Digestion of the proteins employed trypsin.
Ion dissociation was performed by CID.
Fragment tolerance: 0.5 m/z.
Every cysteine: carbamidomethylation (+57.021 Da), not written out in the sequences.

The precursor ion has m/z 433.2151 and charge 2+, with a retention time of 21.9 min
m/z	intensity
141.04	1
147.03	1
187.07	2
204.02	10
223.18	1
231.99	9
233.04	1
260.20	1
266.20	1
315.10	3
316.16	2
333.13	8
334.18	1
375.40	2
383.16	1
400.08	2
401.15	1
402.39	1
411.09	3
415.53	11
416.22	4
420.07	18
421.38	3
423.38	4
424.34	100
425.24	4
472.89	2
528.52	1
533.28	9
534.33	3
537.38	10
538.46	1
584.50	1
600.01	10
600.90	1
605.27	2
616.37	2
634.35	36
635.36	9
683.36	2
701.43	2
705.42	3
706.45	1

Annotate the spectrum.
204.02 [a2], 231.99 [b2], 315.10 [b3-18], 333.13 [b3 or y2], 420.07 [y3], 424.34 [precursor-18^2], 533.28 [y4], 534.33 [y4 M+1], 634.35 [y5], 635.36 [y5 M+1], 705.42 [y6], 706.45 [y6 M+1]

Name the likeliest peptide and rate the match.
{"CATLSWK": "99%"}

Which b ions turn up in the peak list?
b2.

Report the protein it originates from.
Zinc-dependent sulfurtransferase SufU (sufU, O32163), residues 128 to 134.

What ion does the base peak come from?
The ion precursor-18^2 gives the peak at m/z 424.34; it corresponds to the whole peptide after loss of water.